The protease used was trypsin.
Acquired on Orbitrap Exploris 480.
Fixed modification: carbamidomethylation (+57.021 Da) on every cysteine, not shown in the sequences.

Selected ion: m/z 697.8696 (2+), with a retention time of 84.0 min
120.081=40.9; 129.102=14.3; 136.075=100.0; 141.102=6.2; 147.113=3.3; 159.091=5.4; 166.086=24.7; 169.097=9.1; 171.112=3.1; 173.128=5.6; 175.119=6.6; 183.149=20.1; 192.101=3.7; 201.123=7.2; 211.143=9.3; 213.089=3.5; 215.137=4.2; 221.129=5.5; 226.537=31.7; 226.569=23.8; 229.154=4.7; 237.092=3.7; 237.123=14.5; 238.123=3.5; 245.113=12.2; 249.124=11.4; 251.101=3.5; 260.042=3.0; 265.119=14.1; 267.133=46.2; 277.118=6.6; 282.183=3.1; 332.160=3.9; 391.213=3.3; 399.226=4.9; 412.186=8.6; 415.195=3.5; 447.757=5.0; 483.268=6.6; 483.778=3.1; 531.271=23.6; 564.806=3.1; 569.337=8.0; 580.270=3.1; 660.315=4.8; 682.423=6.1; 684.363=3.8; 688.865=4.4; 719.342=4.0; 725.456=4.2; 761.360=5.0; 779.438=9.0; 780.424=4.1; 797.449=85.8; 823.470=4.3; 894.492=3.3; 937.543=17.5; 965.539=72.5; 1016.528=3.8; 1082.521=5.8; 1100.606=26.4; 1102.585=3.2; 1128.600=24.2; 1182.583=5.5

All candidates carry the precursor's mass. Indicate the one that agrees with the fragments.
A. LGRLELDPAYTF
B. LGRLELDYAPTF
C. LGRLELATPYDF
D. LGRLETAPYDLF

A, namely LGRLELDPAYTF.

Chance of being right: 99%
Fragment matches:
120.081 → immonium F
136.075 → immonium Y
141.102 → PA-CO internal
166.086 → y1
169.097 → PA internal
171.112 → b2
213.089 → DP internal
237.123 → YT-CO internal
249.124 → y2-H2O
265.119 → YT internal
267.133 → y2
332.160 → PAY internal
399.226 → b7^2+
412.186 → y3-H2O
447.757 → b8^2+
483.268 → b9^2+
564.806 → b10^2+
569.337 → b5
580.270 → y5-H2O
682.423 → b6
688.865 → p-H2O^2+
779.438 → b7-H2O
780.424 → b7-NH3
797.449 → b7
894.492 → b8
937.543 → a9
965.539 → b9
1100.606 → a10
1128.600 → b10